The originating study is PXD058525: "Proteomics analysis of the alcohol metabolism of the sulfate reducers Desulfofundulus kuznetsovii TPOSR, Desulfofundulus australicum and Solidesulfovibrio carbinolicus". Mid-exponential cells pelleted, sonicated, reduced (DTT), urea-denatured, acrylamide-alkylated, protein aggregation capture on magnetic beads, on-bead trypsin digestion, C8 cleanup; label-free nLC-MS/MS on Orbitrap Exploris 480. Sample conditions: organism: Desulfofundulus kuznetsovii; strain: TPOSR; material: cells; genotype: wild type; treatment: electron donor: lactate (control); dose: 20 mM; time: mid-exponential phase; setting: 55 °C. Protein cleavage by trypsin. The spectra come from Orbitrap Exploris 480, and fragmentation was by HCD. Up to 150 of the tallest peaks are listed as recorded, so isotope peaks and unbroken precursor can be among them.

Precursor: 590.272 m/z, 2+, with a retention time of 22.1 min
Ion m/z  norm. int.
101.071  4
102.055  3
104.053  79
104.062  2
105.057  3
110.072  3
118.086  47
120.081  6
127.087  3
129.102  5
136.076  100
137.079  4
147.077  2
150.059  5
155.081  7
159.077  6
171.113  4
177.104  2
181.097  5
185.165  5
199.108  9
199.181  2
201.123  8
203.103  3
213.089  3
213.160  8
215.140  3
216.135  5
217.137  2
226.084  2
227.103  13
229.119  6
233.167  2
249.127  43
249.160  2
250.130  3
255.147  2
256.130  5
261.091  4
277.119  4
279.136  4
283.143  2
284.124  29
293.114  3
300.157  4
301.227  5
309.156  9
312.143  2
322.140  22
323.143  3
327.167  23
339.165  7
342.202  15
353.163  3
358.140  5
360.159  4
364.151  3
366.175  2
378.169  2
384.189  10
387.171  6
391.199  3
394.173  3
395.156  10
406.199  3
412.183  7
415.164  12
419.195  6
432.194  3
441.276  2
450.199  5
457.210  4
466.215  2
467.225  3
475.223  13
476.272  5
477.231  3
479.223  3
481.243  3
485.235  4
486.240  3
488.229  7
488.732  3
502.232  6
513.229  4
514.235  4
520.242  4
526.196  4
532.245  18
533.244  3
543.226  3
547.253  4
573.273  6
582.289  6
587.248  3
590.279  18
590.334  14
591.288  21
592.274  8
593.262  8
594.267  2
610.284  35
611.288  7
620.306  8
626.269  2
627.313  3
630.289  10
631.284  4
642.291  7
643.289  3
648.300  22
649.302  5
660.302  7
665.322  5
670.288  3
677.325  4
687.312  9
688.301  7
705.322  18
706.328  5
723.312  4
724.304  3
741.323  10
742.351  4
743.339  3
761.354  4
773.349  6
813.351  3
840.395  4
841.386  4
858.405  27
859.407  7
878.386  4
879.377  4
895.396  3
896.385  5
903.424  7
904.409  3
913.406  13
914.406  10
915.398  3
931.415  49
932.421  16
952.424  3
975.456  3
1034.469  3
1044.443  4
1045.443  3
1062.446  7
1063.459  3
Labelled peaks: 101.071 imm. Q, 102.055 imm. E, 104.053 imm. M, 105.057 imm. M isotope, 118.086 y1, 127.087 internal-GP-CO, 136.076 imm. Y, 137.079 imm. Y isotope, 155.081 internal-GP, 159.077 b2, 171.113 internal-PT-CO, 181.097 internal-PT-H2O, 199.108 internal-PT, 227.103 internal-PE, 249.127 y2, 250.130 y2 isotope, 261.091 internal-EM, 283.143 internal-QGP, 284.124 internal-GPE, 309.156 internal-PTQ-H2O, 322.140 b3, 323.143 b3 isotope, 327.167 internal-PTQ, 360.159 y3-H2O, 378.169 y3, 384.189 internal-PTQG, 391.199 a4, 412.183 internal-QGPE, 415.164 internal-GPEM, 419.195 b4, 457.210 y4-H2O, 475.223 y4, 481.243 internal-PTQGP, 502.232 b5-H2O, 520.242 b5, 532.245 y5, 533.244 y5 isotope, 610.284 internal-PTQGPE, 611.288 internal-PTQGPE isotope, 620.306 a6, 630.289 b6-H2O, 642.291 y6-H2O, 643.289 y6-H2O isotope, 648.300 b6, 649.302 b6 isotope, 660.302 y6, 677.325 a7, 687.312 b7-H2O, 688.301 b7-NH3, 705.322 b7, 706.328 b7 isotope, 743.339 y7-H2O, 761.354 y7, 840.395 y8-H2O, 841.386 y8-NH3, 858.405 y8, 859.407 y8 isotope, 903.424 a9, 913.406 b9-H2O, 914.406 b9-H2O isotope, 931.415 b9, 932.421 b9 isotope, 1044.443 b10-H2O, 1045.443 b10-H2O isotope
Putative peptide: TGYPTQGPEMV [99%]
Modified residues: none
Matched intensity: 67%
Bonds covered: 9 of 10
Observed mass: 1178.529 Da
Specificity: one end was not made by the enzyme